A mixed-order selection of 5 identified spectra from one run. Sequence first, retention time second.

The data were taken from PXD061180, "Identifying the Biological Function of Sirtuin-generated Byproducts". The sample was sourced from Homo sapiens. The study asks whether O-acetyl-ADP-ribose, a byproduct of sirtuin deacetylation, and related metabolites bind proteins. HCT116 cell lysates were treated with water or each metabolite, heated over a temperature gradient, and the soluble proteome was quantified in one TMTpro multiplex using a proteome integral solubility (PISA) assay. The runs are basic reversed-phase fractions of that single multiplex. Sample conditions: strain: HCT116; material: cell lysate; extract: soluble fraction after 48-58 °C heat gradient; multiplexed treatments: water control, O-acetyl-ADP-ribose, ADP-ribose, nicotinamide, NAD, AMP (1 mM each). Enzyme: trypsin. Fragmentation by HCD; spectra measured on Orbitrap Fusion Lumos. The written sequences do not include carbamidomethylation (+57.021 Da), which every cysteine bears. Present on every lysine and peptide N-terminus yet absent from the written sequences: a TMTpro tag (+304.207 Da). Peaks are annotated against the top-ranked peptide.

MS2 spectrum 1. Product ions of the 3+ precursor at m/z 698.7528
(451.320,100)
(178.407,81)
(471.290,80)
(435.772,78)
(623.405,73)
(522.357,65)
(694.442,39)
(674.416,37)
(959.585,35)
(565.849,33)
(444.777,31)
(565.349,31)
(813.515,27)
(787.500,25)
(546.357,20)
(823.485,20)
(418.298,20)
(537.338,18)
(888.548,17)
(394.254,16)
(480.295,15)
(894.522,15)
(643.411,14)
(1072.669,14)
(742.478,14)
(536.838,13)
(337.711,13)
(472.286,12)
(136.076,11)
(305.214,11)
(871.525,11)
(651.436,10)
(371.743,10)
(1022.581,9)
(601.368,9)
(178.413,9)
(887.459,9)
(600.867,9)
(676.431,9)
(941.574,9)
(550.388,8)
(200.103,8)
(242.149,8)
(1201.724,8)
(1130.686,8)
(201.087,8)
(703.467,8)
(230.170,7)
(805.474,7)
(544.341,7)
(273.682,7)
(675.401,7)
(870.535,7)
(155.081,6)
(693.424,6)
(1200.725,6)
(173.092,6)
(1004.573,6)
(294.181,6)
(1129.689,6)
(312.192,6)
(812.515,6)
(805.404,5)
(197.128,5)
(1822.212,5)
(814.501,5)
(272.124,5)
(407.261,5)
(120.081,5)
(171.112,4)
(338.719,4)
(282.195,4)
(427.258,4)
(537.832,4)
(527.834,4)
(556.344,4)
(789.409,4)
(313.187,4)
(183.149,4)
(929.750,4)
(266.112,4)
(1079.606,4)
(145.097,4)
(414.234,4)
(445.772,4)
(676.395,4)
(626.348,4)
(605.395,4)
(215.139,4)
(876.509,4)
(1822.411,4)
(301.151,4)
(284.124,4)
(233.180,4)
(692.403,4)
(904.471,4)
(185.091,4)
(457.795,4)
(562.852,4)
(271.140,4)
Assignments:
145.10 → internal TA-CO
155.08 → internal TA-H2O
171.11 → internal LG
173.09 → internal TA
197.13 → internal LT-H2O
200.10 → internal GAA
201.09 → internal AQ[+0.9840]
215.14 → internal LT
242.15 → internal QL
272.12 → internal AAQ[+0.9840]
305.21 → cleaved tag
313.19 → internal ALGA
338.72 → y4-H2O²⁺
414.23 → internal QLTA
418.30 → b1
451.32 → y1
522.36 → y2
546.36 → b2
605.40 → y3-H2O
623.41 → y3
674.42 → b3
676.43 → y4-H2O
694.44 → y4
787.50 → b4
805.47 → y5-H2O
823.49 → y5
870.54 → b5-H2O
871.53 → b5-NH3
876.51 → y6-H2O
888.55 → b5
894.52 → y6
941.57 → b6-H2O
959.59 → b6
1004.57 → y8-H2O
1022.58 → y8
1072.67 → b7
1129.69 → b8
1200.73 → b9
1201.72 → b9 isotope
ID: IQQLTALGAAQ[+0.9840]ATAK (confident, 99%)
Elution time: 70.0 minutes

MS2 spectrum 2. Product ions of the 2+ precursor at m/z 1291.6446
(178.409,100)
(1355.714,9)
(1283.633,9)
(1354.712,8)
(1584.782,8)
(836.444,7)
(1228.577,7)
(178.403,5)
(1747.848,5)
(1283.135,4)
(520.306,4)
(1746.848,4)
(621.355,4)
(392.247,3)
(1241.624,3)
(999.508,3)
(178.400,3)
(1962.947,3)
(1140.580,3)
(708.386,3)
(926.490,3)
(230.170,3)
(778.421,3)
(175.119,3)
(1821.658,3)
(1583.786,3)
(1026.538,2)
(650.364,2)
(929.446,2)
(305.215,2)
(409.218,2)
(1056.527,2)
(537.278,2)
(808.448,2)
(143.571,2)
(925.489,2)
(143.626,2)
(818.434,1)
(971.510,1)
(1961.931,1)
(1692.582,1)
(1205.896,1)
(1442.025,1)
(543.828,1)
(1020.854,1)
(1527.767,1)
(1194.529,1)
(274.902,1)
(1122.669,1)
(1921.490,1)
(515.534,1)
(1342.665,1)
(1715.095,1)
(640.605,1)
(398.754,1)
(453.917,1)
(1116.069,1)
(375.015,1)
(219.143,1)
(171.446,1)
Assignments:
175.12 → y1
305.22 → cleaved tag
392.25 → b1
409.22 → y3
520.31 → b2
537.28 → y4
621.36 → b3
650.36 → y5
708.39 → b4
778.42 → y7
808.45 → a5
818.43 → b5-H2O
836.44 → b5
925.49 → y8
929.45 → y17-NH3²⁺
971.51 → a6
999.51 → b6
1026.54 → y9
1056.53 → b7
1140.58 → y10
1228.58 → b9
1241.62 → y11
1283.14 → precursor-NH3²⁺
1283.63 → precursor-NH3²⁺ isotope
1354.71 → y12
1355.71 → y12 isotope
1583.79 → y15
1746.85 → y16
1747.85 → y16 isotope
1961.93 → y18
1962.95 → y18 isotope
ID: SQTSQYGGDLTNTFGAIQYAR (confident, 99%)
Elution time: 57.5 minutes

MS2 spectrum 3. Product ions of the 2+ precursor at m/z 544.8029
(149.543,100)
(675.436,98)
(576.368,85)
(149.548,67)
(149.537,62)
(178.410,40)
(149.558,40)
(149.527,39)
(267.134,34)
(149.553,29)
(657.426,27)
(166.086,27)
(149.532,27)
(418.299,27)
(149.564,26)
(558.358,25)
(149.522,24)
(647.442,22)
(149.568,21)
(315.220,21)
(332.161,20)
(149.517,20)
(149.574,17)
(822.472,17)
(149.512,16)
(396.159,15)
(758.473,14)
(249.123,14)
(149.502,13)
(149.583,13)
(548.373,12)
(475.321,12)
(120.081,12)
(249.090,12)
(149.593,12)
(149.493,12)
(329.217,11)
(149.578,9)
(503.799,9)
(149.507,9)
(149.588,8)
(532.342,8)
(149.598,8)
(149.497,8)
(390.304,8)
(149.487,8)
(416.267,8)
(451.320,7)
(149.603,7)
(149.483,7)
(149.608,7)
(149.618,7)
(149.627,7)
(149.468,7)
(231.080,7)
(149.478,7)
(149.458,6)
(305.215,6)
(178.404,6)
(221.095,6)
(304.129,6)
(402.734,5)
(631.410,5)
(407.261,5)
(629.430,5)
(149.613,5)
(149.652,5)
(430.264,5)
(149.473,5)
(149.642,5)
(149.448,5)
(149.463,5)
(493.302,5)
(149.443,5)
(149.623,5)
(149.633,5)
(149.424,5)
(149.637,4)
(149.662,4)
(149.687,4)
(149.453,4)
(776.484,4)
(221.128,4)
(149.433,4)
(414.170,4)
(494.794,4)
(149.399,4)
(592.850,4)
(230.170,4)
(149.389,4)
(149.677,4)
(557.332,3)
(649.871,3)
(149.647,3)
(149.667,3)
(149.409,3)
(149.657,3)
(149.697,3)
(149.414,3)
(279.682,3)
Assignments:
120.08 → imm(F)
166.09 → y1
249.12 → y2-H2O
267.13 → y2
305.22 → cleaved tag
390.30 → a1
396.16 → y3-H2O
414.17 → y3
418.30 → b1
475.32 → b2
548.37 → a3
558.36 → b3-H2O
576.37 → b3
647.44 → a4
657.43 → b4-H2O
675.44 → b4
758.47 → b5-CH4SO
822.47 → b5
ID: IGTVM[+15.9949]TF (confident, 99%)
Elution time: 51.3 minutes

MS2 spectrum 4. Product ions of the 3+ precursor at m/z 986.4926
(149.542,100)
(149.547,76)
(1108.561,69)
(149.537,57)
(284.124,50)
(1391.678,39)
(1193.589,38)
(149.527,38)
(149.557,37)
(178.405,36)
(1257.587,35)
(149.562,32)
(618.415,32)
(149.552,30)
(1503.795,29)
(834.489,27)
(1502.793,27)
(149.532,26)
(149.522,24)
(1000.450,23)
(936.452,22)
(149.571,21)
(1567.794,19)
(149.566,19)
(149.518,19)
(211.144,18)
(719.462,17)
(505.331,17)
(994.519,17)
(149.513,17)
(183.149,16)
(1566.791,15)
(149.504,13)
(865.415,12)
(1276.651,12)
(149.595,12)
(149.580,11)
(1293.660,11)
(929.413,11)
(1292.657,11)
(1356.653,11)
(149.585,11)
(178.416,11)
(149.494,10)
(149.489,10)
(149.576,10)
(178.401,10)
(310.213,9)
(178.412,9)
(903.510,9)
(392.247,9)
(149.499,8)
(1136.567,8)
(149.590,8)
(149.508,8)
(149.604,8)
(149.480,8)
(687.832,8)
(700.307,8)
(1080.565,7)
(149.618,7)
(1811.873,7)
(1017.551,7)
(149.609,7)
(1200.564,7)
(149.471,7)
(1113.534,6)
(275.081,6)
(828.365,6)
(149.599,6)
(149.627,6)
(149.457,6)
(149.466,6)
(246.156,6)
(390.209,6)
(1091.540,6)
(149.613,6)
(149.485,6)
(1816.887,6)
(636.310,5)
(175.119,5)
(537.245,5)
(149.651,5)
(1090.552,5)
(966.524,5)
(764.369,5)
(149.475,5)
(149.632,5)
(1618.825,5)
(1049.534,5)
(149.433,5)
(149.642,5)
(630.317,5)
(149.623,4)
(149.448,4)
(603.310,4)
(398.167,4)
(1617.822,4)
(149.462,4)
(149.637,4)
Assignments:
175.12 → y1
284.12 → internal PAD
310.21 → internal PLV
390.21 → y3
392.25 → b1
398.17 → internal NPAD
505.33 → b2
537.25 → y4
618.42 → b3
636.31 → y5-CH4SO
700.31 → y5
719.46 → b4
764.37 → y6-CH4SO
828.37 → y6
834.49 → b5
865.42 → y7-CH4SO
929.41 → y7
936.45 → y8-CH4SO
966.52 → a6
994.52 → b6
1000.45 → y8
1049.53 → y9-CH4SO
1080.57 → a7
1090.55 → b7-H2O
1091.54 → b7-NH3
1108.56 → b7
1113.53 → y9
1136.57 → y10-CH4SO
1193.59 → y11-CH4SO
1200.56 → y10
1257.59 → y11
1276.65 → b9
1292.66 → y12-CH4SO
1293.66 → y12-CH4SO isotope
1356.65 → y12
1391.68 → b10
1502.79 → y14-CH4SO
1503.80 → y14-CH4SO isotope
1566.79 → y14
1567.79 → y14 isotope
1617.82 → y15-CH4SO
1618.83 → y15-CH4SO isotope
ID: SLLTDCNPADPLVGSIATQYM[+15.9949]TNR (confident, 99%)
Elution time: 81.9 minutes

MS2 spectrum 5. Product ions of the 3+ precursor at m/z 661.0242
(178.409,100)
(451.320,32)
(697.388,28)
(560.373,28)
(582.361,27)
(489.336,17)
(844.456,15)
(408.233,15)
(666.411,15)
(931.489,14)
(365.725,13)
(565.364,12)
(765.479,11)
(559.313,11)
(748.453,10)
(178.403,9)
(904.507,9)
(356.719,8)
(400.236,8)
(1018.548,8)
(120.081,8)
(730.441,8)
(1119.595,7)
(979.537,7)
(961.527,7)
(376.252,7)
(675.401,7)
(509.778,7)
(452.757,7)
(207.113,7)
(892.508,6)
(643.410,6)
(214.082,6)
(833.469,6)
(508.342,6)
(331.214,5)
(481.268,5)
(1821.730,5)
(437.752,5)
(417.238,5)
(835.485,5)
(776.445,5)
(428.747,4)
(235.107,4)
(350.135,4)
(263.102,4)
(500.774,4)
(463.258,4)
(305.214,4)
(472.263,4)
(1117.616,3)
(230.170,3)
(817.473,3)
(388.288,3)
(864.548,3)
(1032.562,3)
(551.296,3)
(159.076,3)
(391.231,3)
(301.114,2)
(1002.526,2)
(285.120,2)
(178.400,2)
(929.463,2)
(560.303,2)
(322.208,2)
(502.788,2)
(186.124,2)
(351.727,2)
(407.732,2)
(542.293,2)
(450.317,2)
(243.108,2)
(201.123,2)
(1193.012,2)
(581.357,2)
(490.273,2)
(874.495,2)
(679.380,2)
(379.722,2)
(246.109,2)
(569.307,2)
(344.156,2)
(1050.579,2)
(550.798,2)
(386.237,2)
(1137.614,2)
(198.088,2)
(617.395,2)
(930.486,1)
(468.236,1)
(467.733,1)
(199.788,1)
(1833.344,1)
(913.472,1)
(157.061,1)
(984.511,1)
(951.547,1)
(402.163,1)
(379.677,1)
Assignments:
120.08 → imm(F)
246.11 → internal SAS
305.21 → cleaved tag
350.14 → internal SFD
376.25 → b1
451.32 → y1
489.34 → b2
560.37 → b3
582.36 → y2
643.41 → b4-H2O
679.38 → y3-H2O
697.39 → y3
730.44 → b5-H2O
748.45 → b5
817.47 → b6-H2O
835.49 → b6
844.46 → y4
874.50 → b7-H2O
892.51 → b7
913.47 → y5-H2O
931.49 → y5
951.55 → a8
961.53 → b8-H2O
979.54 → b8
984.51 → y6-H2O
1002.53 → y6
1032.56 → b9-H2O
1050.58 → b9
1119.60 → b10-H2O
1137.61 → b10
ID: ALATSSGSASFDMK (confident, 99%)
Elution time: 40.3 minutes